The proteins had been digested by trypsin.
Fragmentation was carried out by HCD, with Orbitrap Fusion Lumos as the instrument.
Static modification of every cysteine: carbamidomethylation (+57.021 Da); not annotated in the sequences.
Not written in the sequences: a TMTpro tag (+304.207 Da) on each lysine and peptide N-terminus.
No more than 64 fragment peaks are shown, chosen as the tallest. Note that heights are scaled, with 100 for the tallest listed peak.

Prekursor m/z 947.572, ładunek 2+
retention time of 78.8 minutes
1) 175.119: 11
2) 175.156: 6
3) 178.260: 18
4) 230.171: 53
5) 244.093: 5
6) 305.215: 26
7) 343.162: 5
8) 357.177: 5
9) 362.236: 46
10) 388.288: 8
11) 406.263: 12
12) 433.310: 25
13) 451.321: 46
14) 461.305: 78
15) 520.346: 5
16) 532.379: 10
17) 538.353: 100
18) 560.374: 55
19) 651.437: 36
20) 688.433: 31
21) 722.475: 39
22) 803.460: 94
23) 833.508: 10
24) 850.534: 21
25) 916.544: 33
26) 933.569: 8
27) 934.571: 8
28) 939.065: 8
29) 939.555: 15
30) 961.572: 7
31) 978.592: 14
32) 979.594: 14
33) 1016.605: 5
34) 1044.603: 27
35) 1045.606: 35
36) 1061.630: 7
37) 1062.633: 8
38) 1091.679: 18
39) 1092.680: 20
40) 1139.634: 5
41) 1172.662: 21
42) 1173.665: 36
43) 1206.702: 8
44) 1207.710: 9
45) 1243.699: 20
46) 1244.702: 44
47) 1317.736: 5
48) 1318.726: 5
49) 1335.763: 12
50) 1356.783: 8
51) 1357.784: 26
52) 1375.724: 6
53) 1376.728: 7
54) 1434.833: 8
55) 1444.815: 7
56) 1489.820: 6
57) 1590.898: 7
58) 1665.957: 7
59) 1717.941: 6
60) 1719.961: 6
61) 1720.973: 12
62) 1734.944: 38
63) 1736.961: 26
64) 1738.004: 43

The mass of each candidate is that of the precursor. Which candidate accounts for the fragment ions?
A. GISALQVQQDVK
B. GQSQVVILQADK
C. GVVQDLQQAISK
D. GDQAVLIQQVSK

C, namely GVVQDLQQAISK.

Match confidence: 0.99
Fragment assignments: QD internal = 244.093; whole tag = 305.215; VQD internal = 343.162; QDL internal = 357.177; b1 = 362.236; a2 = 433.310; y1 = 451.321; b2 = 461.305; y2-H2O = 520.346; a3 = 532.379; y2 = 538.353; b3 = 560.374; y3 = 651.437; b4 = 688.433; y4 = 722.475; b5 = 803.460; y5-NH3 = 833.508; y5 = 850.534; b6 = 916.544; y6-NH3 = 961.572; y6 = 978.592; y6 isotope = 979.594; a7 = 1016.605; b7 = 1044.603; b7 isotope = 1045.606; y7 = 1091.679; y7 isotope = 1092.680; b8 = 1172.662; y8 = 1206.702; y8 isotope = 1207.710; b9 = 1243.699; y9-NH3 = 1317.736; b10 = 1356.783